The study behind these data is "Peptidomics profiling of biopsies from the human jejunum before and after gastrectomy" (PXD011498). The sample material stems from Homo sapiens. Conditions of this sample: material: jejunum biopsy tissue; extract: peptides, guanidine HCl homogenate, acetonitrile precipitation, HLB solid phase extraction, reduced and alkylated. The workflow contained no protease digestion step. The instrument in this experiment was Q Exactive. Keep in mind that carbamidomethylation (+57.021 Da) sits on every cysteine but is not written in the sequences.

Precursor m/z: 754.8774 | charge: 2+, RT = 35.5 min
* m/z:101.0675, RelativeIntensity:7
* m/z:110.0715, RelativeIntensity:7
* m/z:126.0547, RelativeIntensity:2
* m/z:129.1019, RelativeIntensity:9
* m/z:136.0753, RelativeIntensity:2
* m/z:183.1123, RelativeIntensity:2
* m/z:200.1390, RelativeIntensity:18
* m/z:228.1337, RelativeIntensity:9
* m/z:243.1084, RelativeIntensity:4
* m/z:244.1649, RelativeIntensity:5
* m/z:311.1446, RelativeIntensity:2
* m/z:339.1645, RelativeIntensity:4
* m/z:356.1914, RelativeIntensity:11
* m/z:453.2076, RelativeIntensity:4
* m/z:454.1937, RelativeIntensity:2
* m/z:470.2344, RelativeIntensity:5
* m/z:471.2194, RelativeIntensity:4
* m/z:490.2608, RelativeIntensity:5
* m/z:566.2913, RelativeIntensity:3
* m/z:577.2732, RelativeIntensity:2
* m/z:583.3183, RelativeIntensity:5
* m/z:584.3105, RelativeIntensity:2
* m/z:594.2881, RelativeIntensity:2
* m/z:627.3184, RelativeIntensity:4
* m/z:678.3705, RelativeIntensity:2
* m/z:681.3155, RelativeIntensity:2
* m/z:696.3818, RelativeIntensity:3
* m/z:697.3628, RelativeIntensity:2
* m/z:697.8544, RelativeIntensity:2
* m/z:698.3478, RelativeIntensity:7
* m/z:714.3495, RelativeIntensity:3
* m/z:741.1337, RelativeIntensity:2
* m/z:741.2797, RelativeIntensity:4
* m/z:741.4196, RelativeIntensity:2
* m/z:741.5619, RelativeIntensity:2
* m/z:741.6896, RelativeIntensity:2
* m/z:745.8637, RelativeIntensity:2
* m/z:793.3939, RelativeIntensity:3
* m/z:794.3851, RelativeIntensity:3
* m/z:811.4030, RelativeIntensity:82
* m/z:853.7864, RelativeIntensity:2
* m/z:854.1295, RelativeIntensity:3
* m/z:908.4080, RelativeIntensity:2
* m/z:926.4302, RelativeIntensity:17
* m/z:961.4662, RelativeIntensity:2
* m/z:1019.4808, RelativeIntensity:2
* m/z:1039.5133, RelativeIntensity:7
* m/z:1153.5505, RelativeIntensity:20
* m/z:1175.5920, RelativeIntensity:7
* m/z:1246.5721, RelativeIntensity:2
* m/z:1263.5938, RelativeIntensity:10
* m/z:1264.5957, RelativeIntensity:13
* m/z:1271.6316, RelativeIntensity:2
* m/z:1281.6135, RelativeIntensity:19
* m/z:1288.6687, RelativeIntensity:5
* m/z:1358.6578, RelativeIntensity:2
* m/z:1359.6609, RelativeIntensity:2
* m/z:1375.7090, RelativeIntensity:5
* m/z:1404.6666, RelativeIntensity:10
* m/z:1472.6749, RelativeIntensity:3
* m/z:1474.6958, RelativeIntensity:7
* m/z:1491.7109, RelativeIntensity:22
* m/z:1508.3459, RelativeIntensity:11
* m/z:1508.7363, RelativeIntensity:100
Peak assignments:
m/z 490.2608: y4
m/z 627.3184: y5 +H
m/z 714.3495: y6 +S
m/z 811.4030: y7 +P
m/z 926.4302: y8 +D
m/z 1039.5133: y9 +L
m/z 1153.5505: y10 +N
m/z 1281.6135: y11 +Q
m/z 697.8544: y12++ +L
m/z 228.1337: b2 +NL
m/z 356.1914: b3 +Q
m/z 470.2344: b4 +N
m/z 583.3183: b5 +L
m/z 698.3478: b6 +D
m/z 1019.4808: b9 +PSH
m/z 1175.5920: b10 +R
m/z 1288.6687: b11 +I
m/z 1375.7090: b12 +S
m/z 793.3939: y7-H2O
m/z 1263.5938: y11-H2O
m/z 1264.5957: y11-NH3
m/z 339.1645: b3-NH3
m/z 453.2076: b4-NH3
m/z 566.2913: b5-NH3
m/z 681.3155: b6-NH3
m/z 200.1390: a2
m/z 745.8637: parent-H2O++
m/z 1508.7363: parent
m/z 243.1084: int. QN
m/z 471.2194: int. QNLD
m/z 678.3705: int. PSHRIS
m/z 110.0715: immonium H
Sequences that fit:
1) NLQNLDPSHRISD - 99%
Modifications: none
Calculated monoisotopic mass: 1507.7379 Da
Intensity explained: 76%
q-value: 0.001
Protein's organism: Homo sapiens
Precursor neutral mass: 1507.740 Da